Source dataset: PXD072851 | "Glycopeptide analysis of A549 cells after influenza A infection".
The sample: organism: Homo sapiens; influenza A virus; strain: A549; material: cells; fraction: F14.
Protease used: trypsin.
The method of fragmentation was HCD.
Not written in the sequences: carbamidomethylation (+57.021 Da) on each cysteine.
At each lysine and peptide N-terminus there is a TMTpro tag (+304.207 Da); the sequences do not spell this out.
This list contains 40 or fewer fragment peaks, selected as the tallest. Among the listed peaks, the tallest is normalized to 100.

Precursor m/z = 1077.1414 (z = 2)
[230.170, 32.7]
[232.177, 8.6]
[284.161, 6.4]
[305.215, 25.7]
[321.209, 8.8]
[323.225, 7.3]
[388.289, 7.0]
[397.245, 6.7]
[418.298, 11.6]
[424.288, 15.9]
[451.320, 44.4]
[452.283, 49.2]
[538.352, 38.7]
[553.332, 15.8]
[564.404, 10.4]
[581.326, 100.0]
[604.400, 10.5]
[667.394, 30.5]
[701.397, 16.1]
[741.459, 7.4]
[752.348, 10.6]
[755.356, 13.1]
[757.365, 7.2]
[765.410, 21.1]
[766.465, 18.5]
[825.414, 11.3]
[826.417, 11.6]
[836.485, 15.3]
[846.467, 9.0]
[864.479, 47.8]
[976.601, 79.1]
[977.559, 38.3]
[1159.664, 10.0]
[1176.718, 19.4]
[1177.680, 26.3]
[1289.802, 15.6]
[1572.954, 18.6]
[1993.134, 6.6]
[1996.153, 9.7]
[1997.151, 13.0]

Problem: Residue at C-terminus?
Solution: Lysine (K)

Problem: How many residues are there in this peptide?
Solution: Residues: 14.

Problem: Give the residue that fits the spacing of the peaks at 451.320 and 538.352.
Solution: Here the gap is 87.032, a match for serine (S) with its residue mass of 87.032.

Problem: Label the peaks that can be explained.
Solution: 451.320 (y1), 538.352 (y2), 667.394 (y3), 766.465 (y4), 976.601 (y6), 1176.718 (y8), 1289.802 (y9), 1572.954 (y12), 452.283 (b1), 581.326 (b2), 765.410 (b4), 864.479 (b5), 977.559 (b6), 1177.680 (b8), 846.467 (b5-H2O), 1159.664 (b8-H2O), 424.288 (a1), 553.332 (a2), 836.485 (a5), 284.161 (internal PSV), 397.245 (internal PSVI), 305.215 (tag ion)

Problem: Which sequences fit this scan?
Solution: FEPSVIVTPLVESK (99%)

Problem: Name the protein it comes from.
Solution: CASP8-associated protein 2 (CASP8AP2, Q9UKL3, Homo sapiens), residues 786 to 799.

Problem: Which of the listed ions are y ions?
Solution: y1, y2, y3, y4, y6, y8, y9 and y12.

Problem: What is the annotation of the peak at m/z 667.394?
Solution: At m/z 667.394: y3, corresponding to the last 3 residues (ESK), charge 1+.

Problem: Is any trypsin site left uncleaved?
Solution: No missed cleavages.